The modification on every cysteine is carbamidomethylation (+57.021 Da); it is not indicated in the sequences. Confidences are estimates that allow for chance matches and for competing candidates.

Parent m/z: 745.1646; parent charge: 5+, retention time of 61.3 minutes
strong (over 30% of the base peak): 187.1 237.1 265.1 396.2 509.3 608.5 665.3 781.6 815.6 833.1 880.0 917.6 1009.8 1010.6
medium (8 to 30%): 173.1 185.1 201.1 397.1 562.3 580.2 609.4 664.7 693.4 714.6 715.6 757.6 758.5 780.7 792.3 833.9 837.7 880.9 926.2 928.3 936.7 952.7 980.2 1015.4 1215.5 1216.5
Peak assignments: no assignments
Ranked matches: unassigned

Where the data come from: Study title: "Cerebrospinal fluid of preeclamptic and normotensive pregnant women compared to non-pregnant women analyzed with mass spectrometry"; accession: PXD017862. In terms of species, the sample is from Homo sapiens. Proteolysis: trypsin. The peptide ions were fragmented by HCD; the mass spectrometer was Orbitrap Fusion Lumos. Fragment masses are of low resolution, good to about 0.5 m/z.